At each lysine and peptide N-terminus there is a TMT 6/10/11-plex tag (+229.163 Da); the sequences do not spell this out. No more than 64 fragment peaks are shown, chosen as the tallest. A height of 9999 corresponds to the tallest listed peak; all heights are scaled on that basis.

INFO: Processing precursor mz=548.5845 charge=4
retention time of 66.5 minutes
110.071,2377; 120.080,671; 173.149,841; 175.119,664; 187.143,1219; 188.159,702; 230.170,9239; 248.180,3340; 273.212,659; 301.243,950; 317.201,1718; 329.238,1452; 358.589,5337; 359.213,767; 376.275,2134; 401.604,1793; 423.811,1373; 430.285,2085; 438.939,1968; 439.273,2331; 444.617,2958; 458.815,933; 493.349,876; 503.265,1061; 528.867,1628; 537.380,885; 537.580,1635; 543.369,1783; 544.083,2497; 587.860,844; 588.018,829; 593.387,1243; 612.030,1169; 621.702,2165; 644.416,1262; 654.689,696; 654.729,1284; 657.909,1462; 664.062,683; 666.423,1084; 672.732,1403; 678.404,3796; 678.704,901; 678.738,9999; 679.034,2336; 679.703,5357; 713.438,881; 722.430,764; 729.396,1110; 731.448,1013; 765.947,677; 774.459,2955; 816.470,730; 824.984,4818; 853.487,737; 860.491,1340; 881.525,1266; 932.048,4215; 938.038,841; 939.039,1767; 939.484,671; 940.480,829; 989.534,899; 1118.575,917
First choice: VTLTSEEEARLKK (secure)
Modifications: only the fixed ones; Formula: C88[13C]12H174N21[15N]3O29; Calculated monoisotopic mass: 2190.3192 Da; Error: -4.7 ppm; Share of listed intensity explained: 53%; Bond coverage: 10 of 12; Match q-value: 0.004; Protein: L-lactate dehydrogenase A chain (LDHA, P00338); Species: Homo sapiens; Observed mass: 2190.309 Da; Residues whose order the peaks leave open: A9-R10, L11-K12
Fragment annotation: 376.275 y1 +K | 423.811 y3^2+ +LK | 537.380 y5^2+ +AR | 358.589 y5^3+ | 401.604 y6^3+ +E | 666.423 y7^2+ +E | 444.617 y7^3+ | 774.459 y9^2+ +SE | 824.984 y10^2+ +T | 881.525 y11^2+ +L | 588.018 y11^3+ | 932.048 y12^2+ +T | 621.702 y12^3+ | 329.238 b1 +V | 430.285 b2 +T | 543.369 b3 +L | 644.416 b4 +T | 731.448 b5 +S | 860.491 b6 +E | 989.534 b7 +E | 1118.575 b8 +E | 493.349 y4-17^2+ | 528.867 y5-17^2+ | 593.387 y6-17^2+ | 657.909 y7-17^2+ | 722.430 y8-17^2+ | 765.947 y9-17^2+ | 816.470 y10-17^2+ | 713.438 b5-18 | 301.243 a1 | 544.083 p-18^4+ | 230.170 tag ion

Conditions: In terms of species, the sample is from Homo sapiens. Recorded for this sample: strain: SK-MEL-28; material: melanoma cells. The proteins underwent trypsin digestion. Recorded with HCD fragmentation (instrument: Orbitrap Exploris 480).